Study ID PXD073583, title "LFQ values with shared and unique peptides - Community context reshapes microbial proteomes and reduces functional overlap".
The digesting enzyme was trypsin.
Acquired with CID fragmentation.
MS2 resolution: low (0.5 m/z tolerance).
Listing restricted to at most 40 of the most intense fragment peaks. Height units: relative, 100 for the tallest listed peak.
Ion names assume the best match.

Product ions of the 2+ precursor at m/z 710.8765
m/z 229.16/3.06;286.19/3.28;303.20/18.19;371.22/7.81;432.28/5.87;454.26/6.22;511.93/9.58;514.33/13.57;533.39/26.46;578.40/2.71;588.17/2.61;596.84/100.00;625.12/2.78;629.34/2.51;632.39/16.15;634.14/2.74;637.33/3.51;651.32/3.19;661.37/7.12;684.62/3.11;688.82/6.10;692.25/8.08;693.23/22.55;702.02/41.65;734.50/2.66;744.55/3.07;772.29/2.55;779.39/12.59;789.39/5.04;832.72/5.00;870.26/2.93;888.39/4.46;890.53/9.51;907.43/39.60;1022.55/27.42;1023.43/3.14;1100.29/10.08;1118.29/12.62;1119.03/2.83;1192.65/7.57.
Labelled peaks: 229.16 = b2, 303.20 = y2, 371.22 = a4, 432.28 = y3, 454.26 = y7²⁺, 511.93 = y8²⁺, 514.33 = b5, 533.39 = y4, 596.84 = y10²⁺, 632.39 = y5, 661.37 = y11²⁺, 702.02 = parent-H2O²⁺, 772.29 = b7-NH3, 779.39 = y6, 789.39 = b7, 888.39 = b8, 890.53 = y7-NH3, 907.43 = y7, 1022.55 = y8, 1023.43 = y8 13C, 1192.65 = y10
Peptide candidates:
* VEGLDQFVTEKR (prob. 99%)
Mods: none; Chemical formula: C62H101N17O21; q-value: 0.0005; Taxon: Butyrivibrio fibrisolvens; Precursor neutral mass: 1419.738 Da